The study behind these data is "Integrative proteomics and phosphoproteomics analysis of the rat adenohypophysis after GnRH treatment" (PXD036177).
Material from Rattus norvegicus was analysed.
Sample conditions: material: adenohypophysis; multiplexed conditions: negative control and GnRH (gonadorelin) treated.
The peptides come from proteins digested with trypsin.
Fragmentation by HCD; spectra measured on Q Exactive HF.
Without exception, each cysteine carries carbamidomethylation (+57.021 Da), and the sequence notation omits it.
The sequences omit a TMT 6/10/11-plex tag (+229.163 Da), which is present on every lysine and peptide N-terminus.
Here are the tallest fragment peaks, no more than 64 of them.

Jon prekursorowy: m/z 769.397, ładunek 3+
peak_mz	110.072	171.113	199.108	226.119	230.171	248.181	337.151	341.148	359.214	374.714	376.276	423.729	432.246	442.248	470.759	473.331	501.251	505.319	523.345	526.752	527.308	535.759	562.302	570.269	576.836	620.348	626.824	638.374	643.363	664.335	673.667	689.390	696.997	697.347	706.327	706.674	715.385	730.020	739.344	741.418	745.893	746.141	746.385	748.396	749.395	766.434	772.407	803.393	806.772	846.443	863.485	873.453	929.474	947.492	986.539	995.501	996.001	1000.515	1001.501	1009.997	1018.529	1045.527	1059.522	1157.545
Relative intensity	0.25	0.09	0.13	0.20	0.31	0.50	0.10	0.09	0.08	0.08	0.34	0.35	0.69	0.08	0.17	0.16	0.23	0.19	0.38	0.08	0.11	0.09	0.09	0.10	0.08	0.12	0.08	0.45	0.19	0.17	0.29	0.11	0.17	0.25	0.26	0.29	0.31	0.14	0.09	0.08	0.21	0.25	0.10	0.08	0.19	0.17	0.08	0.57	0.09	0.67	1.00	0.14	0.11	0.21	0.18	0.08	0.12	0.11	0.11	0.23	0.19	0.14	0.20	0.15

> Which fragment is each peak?
505.319: y2
620.348: y3
749.395: y4
846.443: y5
423.729: y5(2+)
947.492: y6
1018.529: y7
643.363: b4
803.393: b5
1001.501: b7
929.474: y6-18
1000.515: y7-18
501.251: y7-17(2+)
1157.545: b9-18
230.171: tag ion

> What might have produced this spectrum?
AINDCPTSSLATPEDKE
Conf.: firm, 99%
Alternatives: n/a

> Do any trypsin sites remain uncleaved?
Missed cleavage count: 1; located after K16.